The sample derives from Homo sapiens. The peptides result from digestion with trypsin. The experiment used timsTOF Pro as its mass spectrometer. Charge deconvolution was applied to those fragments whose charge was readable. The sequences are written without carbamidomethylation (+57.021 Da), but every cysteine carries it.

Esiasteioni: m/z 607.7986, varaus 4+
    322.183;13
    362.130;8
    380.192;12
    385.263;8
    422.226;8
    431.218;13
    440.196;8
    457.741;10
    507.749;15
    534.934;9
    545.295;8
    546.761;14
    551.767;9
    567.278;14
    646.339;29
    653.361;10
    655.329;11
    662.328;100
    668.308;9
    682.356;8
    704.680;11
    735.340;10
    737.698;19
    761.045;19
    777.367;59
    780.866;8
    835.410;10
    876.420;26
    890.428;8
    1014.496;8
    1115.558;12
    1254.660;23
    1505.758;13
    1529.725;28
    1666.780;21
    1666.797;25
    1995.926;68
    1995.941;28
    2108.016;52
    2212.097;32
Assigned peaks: {"y2 +FR": 322.183, "y5 +PEN": 662.328, "y6 +D": 777.367, "y7 +V": 876.420, "y10 +KLH": 1254.660, "y12 +CD": 1529.725, "y13 +H": 1666.780, "y14(2+) +L": 890.428, "y16 +SE": 1995.941, "y19(3+) +ATL": 761.045, "ELH internal": 380.192, "TLSE internal": 431.218}
Peptide candidates:
#1 FATLSELHCDKLHVDPENFR - secure
Elemental formula: C107H162N30O33S
Calculated mass: 2427.1641 Da
Precursor mass error: +0.5 ppm
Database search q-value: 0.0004
From protein: Hemoglobin subunit beta (HBB, P68871)
Position in protein: 86-105
Observed mass: 2427.165 Da
Termini: one end was not made by the enzyme
Residues the ladder does not order: A2-L4, S5-E6, C9-D10, K11-H13, P16-N18, F19-R20